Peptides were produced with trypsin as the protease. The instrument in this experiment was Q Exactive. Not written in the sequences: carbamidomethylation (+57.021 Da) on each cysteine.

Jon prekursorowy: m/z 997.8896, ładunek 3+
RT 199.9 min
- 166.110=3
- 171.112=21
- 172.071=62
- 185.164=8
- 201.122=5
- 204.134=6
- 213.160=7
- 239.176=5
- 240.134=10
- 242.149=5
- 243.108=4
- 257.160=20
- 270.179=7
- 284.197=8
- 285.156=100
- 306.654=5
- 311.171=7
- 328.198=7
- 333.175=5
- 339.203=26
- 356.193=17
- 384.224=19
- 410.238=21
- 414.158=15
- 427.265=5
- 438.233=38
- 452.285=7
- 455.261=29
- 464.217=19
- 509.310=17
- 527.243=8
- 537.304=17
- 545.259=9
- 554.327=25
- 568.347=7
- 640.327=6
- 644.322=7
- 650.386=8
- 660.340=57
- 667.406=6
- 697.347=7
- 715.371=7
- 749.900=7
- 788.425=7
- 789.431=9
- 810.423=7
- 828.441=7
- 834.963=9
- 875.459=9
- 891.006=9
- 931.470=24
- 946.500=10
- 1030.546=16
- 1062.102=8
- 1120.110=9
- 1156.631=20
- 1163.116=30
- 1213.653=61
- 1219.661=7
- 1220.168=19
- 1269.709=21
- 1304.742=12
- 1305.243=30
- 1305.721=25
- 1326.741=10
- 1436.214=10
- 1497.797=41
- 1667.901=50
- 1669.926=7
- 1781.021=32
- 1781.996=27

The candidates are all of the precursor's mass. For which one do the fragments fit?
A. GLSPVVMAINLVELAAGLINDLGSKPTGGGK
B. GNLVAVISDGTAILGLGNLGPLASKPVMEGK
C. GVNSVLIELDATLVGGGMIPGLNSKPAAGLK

Option B: GNLVAVISDGTAILGLGNLGPLASKPVMEGK.

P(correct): 0.99
Fragment matches:
m/z 171.112: int VA
m/z 172.071: b2
m/z 185.164: int LV-CO
m/z 201.122: int IS
m/z 204.134: y2
m/z 213.160: int LV
m/z 257.160: a3
m/z 270.179: int VAV
m/z 284.197: int LVA
m/z 285.156: b3
m/z 333.175: y3
m/z 339.203: int GPLA
m/z 384.224: b4
m/z 427.265: a5
m/z 438.233: y8²⁺
m/z 455.261: b5
m/z 464.217: y4
m/z 537.304: b6-NH3
m/z 554.327: b6
m/z 650.386: b7-NH3
m/z 660.340: y6
m/z 667.406: b7
m/z 788.425: y7
m/z 875.459: y8
m/z 891.006: y18²⁺
m/z 946.500: y9
m/z 1062.102: y22²⁺
m/z 1156.631: y11
m/z 1163.116: y24²⁺
m/z 1213.653: y12
m/z 1219.661: y25²⁺
m/z 1220.168: y25²⁺ iso1
m/z 1304.742: y27²⁺
m/z 1305.243: y27²⁺ iso1
m/z 1326.741: y13
m/z 1497.797: y15
m/z 1667.901: y17
m/z 1781.021: y18